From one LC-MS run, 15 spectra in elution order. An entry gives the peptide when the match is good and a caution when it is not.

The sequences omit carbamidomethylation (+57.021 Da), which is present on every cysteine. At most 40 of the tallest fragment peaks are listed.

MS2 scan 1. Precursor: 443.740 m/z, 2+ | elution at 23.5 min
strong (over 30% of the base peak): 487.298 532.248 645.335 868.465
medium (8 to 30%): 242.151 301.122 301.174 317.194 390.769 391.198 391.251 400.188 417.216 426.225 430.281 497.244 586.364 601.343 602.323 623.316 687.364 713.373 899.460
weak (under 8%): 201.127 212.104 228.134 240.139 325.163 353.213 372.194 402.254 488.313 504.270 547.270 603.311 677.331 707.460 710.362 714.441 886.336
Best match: GDQVGIAAR (moderate, 80%); else other (very low, 20%)
Observed mass: 885.465 Da
Identified fragments: GIA internal (242.151) | y3 (317.194) | b4 (400.188) | y4 (430.281) | y5 (487.298) | y6 (586.364) | b7-H2O (623.316)

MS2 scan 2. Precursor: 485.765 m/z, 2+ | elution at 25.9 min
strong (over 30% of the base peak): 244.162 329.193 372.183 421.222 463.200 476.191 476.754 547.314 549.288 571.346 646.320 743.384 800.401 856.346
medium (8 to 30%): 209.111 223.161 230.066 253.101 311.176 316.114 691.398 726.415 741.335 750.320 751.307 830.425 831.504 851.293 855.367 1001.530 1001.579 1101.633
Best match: no reliable match
Observed mass: 969.515 Da

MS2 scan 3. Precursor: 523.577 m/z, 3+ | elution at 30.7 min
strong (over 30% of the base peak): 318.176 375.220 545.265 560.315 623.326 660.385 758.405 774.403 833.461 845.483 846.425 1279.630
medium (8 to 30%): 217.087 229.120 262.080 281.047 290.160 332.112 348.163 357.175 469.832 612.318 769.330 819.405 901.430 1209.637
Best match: CEACSKPITGFGGGK (moderate, 70%); else other (very low, 30%)
Observed mass: 1567.709 Da
Identified fragments: y4 (318.176) | y7 (623.326) | y9 (833.461) | y13 (1279.630)

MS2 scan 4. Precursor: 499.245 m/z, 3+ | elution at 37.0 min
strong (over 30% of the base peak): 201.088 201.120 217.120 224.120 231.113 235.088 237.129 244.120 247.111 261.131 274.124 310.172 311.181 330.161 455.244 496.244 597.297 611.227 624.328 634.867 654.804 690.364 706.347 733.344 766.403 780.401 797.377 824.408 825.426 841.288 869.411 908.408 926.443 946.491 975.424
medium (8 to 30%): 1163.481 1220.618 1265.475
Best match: unidentified
Observed mass: 1494.713 Da

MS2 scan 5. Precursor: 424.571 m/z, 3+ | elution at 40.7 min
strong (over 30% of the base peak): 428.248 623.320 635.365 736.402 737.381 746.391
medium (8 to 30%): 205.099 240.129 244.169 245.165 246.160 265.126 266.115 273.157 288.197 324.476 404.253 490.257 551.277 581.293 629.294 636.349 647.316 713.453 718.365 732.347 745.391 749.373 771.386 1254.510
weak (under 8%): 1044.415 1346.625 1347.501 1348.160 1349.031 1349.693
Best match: no confident match
Observed mass: 1270.691 Da

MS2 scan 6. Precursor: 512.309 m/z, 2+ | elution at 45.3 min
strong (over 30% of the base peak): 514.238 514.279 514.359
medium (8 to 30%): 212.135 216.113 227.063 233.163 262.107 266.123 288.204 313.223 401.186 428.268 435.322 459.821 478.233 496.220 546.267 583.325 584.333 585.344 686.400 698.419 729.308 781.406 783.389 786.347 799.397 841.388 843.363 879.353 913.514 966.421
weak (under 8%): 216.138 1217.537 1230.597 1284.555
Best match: none found
Observed mass: 1022.603 Da

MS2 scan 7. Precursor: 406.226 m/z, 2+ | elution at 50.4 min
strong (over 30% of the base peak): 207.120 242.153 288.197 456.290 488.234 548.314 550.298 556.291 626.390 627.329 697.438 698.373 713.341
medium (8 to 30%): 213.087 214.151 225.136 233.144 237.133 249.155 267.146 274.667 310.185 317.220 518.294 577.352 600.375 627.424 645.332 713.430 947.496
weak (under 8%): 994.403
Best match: LAAFFSR (moderate, 80%); else other (very low, 20%)
Observed mass: 810.437 Da
Identified fragments: b5 (550.298) | y4 (556.291) | y5 (627.329) | y6 (698.373)

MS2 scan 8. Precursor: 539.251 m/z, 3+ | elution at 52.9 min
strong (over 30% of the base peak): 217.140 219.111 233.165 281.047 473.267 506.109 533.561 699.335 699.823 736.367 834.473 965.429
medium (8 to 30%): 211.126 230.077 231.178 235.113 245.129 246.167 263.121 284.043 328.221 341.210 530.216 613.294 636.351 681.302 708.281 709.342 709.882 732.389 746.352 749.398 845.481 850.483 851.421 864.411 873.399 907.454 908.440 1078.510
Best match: AFGDFLSDETKEEK (moderate, 70%); else other (very low, 30%)
Observed mass: 1614.731 Da
Identified fragments: b2 (219.111) | y10^2 (613.294) | y6-NH3 (746.352) | y8 (965.429) | y9 (1078.510)

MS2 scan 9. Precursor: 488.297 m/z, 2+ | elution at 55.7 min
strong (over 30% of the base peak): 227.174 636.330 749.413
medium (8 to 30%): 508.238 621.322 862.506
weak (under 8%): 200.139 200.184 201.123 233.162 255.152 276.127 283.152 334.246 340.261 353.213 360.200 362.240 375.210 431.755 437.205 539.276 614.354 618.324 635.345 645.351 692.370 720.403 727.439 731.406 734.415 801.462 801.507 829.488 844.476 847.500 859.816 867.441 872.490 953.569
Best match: ILLAASM(ox)LK (moderate, 75%); else other (very low, 25%)
Observed mass: 974.579 Da
Identified fragments: b2 (227.174) | y5^2 (283.152) | b3 (340.261) | y7^2 (375.210) | y8^2 (431.755) | y6-H2O (618.324) | y6 (636.330) | y7-H2O (731.406) | y7 (749.413) | b8 (829.488) | y8 (862.506)

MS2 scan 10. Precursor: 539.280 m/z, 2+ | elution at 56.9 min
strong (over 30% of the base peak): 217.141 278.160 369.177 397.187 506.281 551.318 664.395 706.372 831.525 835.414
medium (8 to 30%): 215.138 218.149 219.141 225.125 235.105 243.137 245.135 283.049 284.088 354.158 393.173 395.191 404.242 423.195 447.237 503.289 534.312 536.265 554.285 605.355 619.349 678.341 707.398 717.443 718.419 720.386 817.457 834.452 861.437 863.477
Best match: ELESLIDMK (moderate, 70%); else other (very low, 30%)
Observed mass: 1076.545 Da
Identified fragments: a2 (215.138) | b2-H2O (225.125) | b2 (243.137) | b3-H2O (354.158) | y3 (393.173) | b5-H2O (554.285) | y5 (619.349) | y6 (706.372) | y7 (835.414)

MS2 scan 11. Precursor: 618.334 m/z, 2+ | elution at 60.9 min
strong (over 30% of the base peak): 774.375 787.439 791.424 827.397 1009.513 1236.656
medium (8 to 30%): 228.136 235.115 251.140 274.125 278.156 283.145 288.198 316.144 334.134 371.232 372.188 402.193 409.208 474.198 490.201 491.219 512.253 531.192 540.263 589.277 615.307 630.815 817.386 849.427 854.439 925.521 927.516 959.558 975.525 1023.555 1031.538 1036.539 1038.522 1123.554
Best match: unidentified
Observed mass: 1234.653 Da

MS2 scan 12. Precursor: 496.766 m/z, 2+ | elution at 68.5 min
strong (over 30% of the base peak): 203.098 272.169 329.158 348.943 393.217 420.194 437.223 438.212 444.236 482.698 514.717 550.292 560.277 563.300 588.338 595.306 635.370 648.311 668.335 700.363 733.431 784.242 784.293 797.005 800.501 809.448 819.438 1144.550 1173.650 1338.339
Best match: no confident match
Observed mass: 991.517 Da

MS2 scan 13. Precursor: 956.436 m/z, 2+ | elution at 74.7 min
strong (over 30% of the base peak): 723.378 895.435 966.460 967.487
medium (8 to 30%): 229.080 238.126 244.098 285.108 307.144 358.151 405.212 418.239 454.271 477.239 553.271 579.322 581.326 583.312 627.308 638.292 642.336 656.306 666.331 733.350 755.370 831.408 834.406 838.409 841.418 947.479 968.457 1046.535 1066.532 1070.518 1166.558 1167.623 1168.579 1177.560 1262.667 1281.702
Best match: unknown
Observed mass: 1910.857 Da

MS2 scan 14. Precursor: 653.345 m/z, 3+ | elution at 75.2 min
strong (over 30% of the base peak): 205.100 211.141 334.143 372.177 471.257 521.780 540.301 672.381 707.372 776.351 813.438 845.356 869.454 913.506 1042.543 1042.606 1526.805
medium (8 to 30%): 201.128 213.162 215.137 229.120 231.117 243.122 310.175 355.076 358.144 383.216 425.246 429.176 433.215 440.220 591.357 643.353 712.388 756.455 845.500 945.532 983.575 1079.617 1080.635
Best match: no peptide assigned
Observed mass: 1957.013 Da

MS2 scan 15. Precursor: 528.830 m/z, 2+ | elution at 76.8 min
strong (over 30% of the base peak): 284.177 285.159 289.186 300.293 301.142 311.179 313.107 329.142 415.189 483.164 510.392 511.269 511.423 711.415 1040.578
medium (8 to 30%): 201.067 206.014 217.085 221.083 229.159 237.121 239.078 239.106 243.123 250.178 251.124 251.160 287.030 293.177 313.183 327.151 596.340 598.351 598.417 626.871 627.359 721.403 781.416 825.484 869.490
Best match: none found
Observed mass: 1055.645 Da

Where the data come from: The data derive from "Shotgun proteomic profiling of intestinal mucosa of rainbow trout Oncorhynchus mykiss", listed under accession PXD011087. Source species: Oncorhynchus mykiss. Conditions of this sample: material: posterior intestinal mucosa; treatment: mock exposure (sterile tryptic soya broth); time: 3 days post exposure; extract: FASP tryptic digest. Peptides were produced with trypsin as the protease. Acquisition was done on TripleTOF 5600.